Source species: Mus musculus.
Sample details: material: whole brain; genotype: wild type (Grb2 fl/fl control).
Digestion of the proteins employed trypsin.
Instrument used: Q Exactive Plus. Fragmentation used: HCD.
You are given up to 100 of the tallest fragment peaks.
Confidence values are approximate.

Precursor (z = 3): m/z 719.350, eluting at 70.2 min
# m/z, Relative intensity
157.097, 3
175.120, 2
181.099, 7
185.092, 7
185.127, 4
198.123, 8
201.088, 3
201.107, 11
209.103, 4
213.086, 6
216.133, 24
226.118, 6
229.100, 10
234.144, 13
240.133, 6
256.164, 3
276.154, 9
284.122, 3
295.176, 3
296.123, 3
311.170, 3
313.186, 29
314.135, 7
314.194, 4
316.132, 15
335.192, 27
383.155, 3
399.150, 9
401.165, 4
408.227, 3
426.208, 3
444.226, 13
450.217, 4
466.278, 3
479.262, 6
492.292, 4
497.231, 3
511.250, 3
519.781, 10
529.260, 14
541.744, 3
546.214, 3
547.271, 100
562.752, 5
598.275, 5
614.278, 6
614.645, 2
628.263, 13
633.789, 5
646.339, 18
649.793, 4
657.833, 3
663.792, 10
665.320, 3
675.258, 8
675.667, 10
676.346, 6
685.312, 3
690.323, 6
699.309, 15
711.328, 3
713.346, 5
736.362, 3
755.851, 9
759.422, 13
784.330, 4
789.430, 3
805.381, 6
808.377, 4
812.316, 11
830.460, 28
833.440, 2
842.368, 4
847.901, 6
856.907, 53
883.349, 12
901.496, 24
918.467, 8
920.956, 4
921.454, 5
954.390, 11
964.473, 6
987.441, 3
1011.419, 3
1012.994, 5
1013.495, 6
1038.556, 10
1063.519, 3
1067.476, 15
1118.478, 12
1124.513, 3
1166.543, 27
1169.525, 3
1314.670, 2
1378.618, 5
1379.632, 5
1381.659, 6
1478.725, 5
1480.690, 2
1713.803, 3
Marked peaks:
157.10 PS-CO internal
185.09 PS internal
185.13 AL internal
201.11 a2+
209.10 HA internal
213.09 PD internal
216.13 y2-H2O+
229.10 b2+
234.14 y2+
256.16 AAL internal
284.12 PGE internal
295.18 PSK-H2O internal
296.12 PDT-H2O internal
313.19 PSK internal
314.14 PDT internal
316.13 b3+
335.19 y3+
399.15 PGED internal
401.17 PDTS internal
444.23 b4+
450.22 y4+
519.78 y10++
529.26 y5-H2O+
546.21 PGEDF internal
547.27 y5+
646.34 y6+
657.83 y12++
663.79 b12++
675.26 PGEDFE internal
675.67 y19+++
699.31 b13++
713.35 parent-H2O+++
755.85 b14++
759.42 y7+
805.38 b15++
808.38 y15++
830.46 y8+
842.37 b8+
847.90 y16-H2O++
856.91 y16++
901.50 y9+
920.96 y17++
921.45 y17++ isotope
964.47 y18++
1012.99 y19++
1013.50 y19++ isotope
1038.56 y10+
1118.48 b10+
1314.67 y12+
Peptide call: MPSKPGEDFEHAALVPDTSK (confidence 0.99)
Modified residues: none
Share of listed intensity explained: 68%
Bonds covered: 15 of 19
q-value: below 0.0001
Protein match: Microtubule-associated protein 2 (Map2, P20357)
Protein positions: 184-203
Stretches of unproven order: G6-D8, F9-E10, S19-K20